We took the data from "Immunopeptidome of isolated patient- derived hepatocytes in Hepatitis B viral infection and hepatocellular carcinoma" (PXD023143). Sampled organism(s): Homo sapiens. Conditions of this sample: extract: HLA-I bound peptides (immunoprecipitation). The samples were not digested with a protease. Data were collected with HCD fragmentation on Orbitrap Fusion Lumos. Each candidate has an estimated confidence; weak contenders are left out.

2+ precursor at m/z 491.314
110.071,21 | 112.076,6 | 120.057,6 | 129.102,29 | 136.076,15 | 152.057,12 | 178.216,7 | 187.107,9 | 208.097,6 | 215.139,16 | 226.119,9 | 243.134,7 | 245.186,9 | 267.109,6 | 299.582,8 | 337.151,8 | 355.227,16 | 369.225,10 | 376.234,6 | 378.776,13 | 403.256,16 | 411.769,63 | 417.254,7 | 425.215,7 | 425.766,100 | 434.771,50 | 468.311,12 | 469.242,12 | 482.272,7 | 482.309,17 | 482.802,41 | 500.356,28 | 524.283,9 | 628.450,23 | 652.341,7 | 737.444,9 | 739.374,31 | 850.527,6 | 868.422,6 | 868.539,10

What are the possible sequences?
[Gln->pyro-Glu]-QNKKRVLL
How sure: near certain, 99%

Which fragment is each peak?
245.186 [y2] | 500.356 [y4] | 628.450 [y5] | 378.776 [y6²⁺] | 482.272 [b4] | 737.444 [b6] | 369.225 [b6²⁺] | 850.527 [b7] | 425.766 [b7²⁺] | 337.151 [b3-NH3] | 417.254 [b7-NH3²⁺] | 482.309 [precursor-H2O²⁺] | 482.802 [precursor-NH3²⁺]

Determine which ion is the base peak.
Assignment for m/z 425.766: b7²⁺, i.e. the first 7 residues (QNKKRVL), charge 2+.